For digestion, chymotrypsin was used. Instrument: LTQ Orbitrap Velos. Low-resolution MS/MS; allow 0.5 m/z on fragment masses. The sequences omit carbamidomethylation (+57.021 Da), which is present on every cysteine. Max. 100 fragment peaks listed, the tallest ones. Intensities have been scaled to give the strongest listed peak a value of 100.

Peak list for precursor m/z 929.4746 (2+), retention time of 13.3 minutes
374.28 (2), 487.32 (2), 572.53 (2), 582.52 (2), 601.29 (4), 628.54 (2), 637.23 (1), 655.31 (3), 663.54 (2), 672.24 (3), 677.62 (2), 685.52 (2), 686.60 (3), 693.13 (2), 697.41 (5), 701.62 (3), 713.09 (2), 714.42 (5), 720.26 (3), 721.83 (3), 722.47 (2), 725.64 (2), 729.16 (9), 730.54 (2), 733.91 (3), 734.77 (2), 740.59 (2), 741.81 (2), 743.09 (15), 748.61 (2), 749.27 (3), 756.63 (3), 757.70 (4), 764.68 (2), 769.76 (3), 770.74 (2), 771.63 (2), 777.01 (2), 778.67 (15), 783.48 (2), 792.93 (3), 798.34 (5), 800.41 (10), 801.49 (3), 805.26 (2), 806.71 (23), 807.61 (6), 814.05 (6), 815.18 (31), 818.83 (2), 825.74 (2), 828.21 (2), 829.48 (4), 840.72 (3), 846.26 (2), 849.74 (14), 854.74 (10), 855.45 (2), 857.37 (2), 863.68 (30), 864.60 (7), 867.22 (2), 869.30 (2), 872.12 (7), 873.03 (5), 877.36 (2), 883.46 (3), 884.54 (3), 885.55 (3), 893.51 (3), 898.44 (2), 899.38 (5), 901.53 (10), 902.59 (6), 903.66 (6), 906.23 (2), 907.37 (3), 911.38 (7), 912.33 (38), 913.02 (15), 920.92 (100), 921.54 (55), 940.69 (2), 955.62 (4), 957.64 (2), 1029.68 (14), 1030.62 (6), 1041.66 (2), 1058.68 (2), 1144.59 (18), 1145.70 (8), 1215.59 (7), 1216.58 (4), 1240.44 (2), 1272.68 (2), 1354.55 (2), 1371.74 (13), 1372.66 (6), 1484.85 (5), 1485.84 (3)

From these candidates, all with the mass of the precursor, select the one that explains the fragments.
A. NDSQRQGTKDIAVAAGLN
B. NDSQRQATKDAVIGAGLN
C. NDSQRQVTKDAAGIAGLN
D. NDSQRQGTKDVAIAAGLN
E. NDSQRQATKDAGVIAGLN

It is E, NDSQRQATKDAGVIAGLN. Number of matched b and y ions: 11 for A, 21 for B, 17 for C, 11 for D and 26 for E.

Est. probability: 0.99
Assignments:
| m/z | ion |
|---|---|
| 374.28 | y4+ |
| 487.32 | y5+ |
| 601.29 | b5+ |
| 697.41 | y8-NH3+ |
| 714.42 | y8+ |
| 743.09 | b14++ |
| 778.67 | b15++ |
| 800.41 | b7+ |
| 801.49 | b7+ isotope |
| 815.18 | y16++ |
| 829.48 | y9+ |
| 854.74 | b17-H2O++ |
| 863.68 | b17++ or y17-H2O++ |
| 883.46 | b8-H2O+ |
| 884.54 | b8-NH3+ |
| 901.53 | b8+ |
| 902.59 | b8+ isotope |
| 920.92 | p-H2O++ |
| 1029.68 | b9+ |
| 1030.62 | b9+ isotope |
| 1041.66 | y11-NH3+ |
| 1144.59 | b10+ |
| 1145.70 | b10+ isotope |
| 1215.59 | b11+ |
| 1216.58 | b11+ isotope |
| 1272.68 | b12+ |
| 1371.74 | b13+ |
| 1372.66 | b13+ isotope |
| 1484.85 | b14+ |
| 1485.84 | b14+ isotope |